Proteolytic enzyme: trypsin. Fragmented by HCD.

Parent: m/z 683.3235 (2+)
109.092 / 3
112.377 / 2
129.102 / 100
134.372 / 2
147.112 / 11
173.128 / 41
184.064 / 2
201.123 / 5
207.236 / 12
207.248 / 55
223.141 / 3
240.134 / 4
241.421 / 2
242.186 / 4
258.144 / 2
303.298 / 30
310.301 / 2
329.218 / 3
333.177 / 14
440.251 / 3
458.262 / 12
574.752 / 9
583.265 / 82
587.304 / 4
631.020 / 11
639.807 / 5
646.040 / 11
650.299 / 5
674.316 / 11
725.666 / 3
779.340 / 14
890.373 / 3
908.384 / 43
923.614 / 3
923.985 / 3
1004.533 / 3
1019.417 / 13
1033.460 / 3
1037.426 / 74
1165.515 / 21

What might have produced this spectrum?
SLKEEESTEGEK (prob. 99%)

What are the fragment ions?
  129.10 y_1-H2O
  147.11 y_1
  173.13 a_2
  201.12 b_2
  242.19 internal LK
  258.14 y_2-H2O
  329.22 b_3
  333.18 y_3
  440.25 b_4-H2O
  458.26 b_4
  574.75 y_10-NH3 2+
  583.27 y_10 2+
  587.30 b_5
  639.81 y_11 2+
  650.30 y_6
  674.32 parent-H2O 2+
  779.34 y_7
  890.37 y_8-H2O
  908.38 y_8
  1019.42 y_9-H2O
  1033.46 b_9
  1037.43 y_9
  1165.52 y_10

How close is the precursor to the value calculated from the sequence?
The theoretical m/z is 683.3226, which gives an error of +1.3 ppm.

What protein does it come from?
Chromodomain-helicase-DNA-binding protein 4 (Chd4, Q6PDQ2), residues 1563 to 1574.

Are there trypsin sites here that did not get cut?
1, located after K3.

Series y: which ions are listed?
y1, y3, y6, y7, y8, y9, y10 and y11.